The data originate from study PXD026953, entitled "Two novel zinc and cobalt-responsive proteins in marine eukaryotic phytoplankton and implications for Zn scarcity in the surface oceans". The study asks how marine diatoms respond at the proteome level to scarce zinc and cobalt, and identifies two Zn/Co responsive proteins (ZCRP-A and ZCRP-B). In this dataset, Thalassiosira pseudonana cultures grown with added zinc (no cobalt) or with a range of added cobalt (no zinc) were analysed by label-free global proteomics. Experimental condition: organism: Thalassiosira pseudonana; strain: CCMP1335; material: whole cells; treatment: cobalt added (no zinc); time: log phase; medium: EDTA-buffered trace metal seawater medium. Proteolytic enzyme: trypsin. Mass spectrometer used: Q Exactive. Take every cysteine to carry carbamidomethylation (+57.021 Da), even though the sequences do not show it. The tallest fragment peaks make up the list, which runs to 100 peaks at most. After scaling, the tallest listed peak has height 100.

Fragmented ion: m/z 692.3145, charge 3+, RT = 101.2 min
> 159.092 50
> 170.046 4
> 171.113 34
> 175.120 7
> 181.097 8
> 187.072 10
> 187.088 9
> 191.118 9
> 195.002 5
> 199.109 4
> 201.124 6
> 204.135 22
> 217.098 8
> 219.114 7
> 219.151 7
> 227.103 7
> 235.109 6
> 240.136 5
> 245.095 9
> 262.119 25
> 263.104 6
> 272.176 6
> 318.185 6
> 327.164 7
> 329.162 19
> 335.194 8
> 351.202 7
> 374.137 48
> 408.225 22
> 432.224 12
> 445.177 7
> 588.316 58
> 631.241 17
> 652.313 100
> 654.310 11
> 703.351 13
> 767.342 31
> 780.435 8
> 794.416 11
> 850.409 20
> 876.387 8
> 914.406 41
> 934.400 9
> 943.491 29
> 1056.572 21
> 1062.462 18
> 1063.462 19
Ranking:
  VAFNPEM[Oxidation]AGEVFDPM[Oxidation]GFGK, 99%
PTMs: oxidation on M7 and oxidation on M15
Theoretical neutral mass: 2073.9176 Da
Matched intensity: 62%
Cleavages seen: 11 of 18
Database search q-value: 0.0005
Precursor neutral mass: 2073.922 Da
Stretches of unproven order: V1-A2, P5-A8, G9-E10, P14-M15, G18-K19
Ion assignments:
- 204.14: y2 +GK
- 351.20: y3 +F
- 408.23: y4 +G
- 652.31: y6 +PM[Oxidation]
- 767.34: y7 +D
- 914.41: y8 +F
- 171.11: b2 +VA
- 318.19: b3 +F
- 432.22: b4 +N
- 876.39: b8
- 1062.46: b10 +GE
- 588.32: y6-CH4SO
- 850.41: y8-CH4SO
- 262.12: internal GFG
- 374.14: internal PEM[Oxidation]
- 445.18: internal PEM[Oxidation]A
- 631.24: internal PEM[Oxidation]AGE
- 1063.46: b10 isotope